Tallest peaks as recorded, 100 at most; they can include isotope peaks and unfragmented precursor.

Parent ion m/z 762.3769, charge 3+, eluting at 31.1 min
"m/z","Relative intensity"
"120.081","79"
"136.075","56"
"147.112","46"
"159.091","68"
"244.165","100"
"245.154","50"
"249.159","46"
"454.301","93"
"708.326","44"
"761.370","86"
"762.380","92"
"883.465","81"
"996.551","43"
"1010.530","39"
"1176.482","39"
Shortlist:
#1 YLGPEM(ox)PNEELLWQDPLPK, probability 0.90
Chemical formula: C105H157N23O32S; Calculated mass: 2284.1086 Da; Matched intensity: 69%; Order not shown by the fragments: Y1-E10, W13-D15, P16-L17
Peak identities: 136.08 (imm Y); 147.11 (y_1); 159.09 (imm W); 244.17 (y_2); 249.16 (a_2); 454.30 (y_4); 762.38 (prec+++); 883.47 (y_7); 996.55 (y_8); 1176.48 (b_10)

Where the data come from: Recorded for this sample: material: biological traces on historical clothing; extract: SDS-PAGE single band, trypsin digest. Protein digestion was performed with trypsin. What were the spectra measured on? Orbitrap Astral.